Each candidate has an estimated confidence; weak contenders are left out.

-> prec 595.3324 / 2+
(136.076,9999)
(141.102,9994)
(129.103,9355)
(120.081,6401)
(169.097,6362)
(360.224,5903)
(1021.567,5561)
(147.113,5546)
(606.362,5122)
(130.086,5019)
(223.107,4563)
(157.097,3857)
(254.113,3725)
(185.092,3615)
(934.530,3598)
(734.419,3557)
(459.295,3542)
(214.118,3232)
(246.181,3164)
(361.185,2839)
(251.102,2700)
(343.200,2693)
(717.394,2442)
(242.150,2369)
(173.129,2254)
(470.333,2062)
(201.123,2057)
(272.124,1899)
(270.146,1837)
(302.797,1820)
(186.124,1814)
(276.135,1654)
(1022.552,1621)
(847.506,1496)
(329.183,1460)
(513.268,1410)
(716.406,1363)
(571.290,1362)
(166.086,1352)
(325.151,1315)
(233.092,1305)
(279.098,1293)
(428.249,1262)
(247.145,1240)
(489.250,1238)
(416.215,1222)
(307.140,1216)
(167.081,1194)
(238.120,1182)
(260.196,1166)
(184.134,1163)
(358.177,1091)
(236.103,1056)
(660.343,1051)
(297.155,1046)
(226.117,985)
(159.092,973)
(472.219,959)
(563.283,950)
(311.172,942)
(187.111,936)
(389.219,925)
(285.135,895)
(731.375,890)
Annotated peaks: 147.113 y1, 246.181 y2, 360.224 y3, 459.295 y4, 606.362 y5, 734.419 y6, 847.506 y7, 934.530 y8, 1021.567 y9, 169.097 b2, 731.375 b7, 129.103 y1-18, 130.086 y1-17, 343.200 y3-17, 717.394 y6-17, 238.120 b3-18, 325.151 b4-18, 141.102 a2, 157.097 PS-28 internal, 167.081 PS-18 internal, 173.129 SL-28 internal, 185.092 PS internal, 186.124 VN-28 internal, 201.123 SL internal, 214.118 VN internal, 242.150 LQ internal, 247.145 FV internal, 254.113 PSS-18 internal, 272.124 PSS internal, 276.135 QF internal, 311.172 SLQ-18 internal, 329.183 SLQ internal, 361.185 FVN internal, 389.219 LQF internal, 416.215 SSLQ internal, 513.268 PSSLQ internal, 120.081 Imm-F
Best hit: APSSLQFVNVK
Confidence in the match: 99%
Other possibilities: none in contention
Molecular formula: C54H88N14O16
Theoretical neutral mass: 1188.6503 Da
Precursor error: -0.0 ppm
Protein match: Beta-hexosaminidase (AFUA_8G05020, Q4WCB5)
Protein positions: 102-112
Precursor neutral mass: 1188.650 Da
Order not shown by the fragments: A1-P2

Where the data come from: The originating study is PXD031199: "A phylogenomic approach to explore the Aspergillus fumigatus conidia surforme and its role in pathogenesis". The sample: material: conidial surface peptides (trypsin shaving); medium: potato dextrose agar. Digestion of the proteins employed trypsin. Measured on Q Exactive HF.